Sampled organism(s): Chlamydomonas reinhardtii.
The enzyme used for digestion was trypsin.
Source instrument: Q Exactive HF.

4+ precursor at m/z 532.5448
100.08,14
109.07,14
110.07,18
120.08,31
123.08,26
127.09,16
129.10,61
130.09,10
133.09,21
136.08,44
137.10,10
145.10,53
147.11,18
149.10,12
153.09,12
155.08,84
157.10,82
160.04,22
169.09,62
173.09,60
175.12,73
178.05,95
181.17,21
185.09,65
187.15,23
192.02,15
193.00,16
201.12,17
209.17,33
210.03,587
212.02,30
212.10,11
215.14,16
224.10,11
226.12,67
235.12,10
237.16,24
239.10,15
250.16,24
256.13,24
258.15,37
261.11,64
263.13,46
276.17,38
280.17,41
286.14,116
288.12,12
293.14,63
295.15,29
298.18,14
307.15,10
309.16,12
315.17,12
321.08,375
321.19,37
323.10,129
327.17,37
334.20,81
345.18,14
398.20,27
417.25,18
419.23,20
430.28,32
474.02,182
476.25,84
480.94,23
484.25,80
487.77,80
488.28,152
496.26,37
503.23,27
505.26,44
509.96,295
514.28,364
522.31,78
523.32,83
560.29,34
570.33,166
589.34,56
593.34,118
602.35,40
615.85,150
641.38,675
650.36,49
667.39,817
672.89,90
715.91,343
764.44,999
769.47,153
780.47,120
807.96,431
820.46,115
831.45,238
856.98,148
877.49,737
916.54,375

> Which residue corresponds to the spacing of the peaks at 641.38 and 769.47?
The residue mass of lysine (K) is 128.09, which matches the gap of 128.09.

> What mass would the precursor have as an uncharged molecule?
2126.150 Da = 4 × (m/z − 1.00728).

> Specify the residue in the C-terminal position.
R, that is, arginine.

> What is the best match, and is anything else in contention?
ATATAPSPSLADKFKPNAIAR (prob. 99%)

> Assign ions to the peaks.
y14^2 at 764.44; y6 at 641.38; y15^2 at 807.96; y8 at 916.54; y13^2 at 715.91; y14^3 at 509.96; y7 at 769.47; y11^2 at 615.85; b2-H2O at 155.08; y1 at 175.12; b3-H2O at 226.12; b2 at 173.09; a2 at 145.10; internal-PSL-H2O at 280.17; y6^2 at 321.19; b4-H2O at 327.17; y4 at 430.28; immonium F at 120.08; b5-H2O at 398.20; internal-APS at 256.13; b4 at 345.18; internal-PSL at 298.18; internal-ADK at 315.17

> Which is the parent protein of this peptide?
Protochlorophyllide reductase, chloroplastic (PORA, Q39617), residues 58 to 78.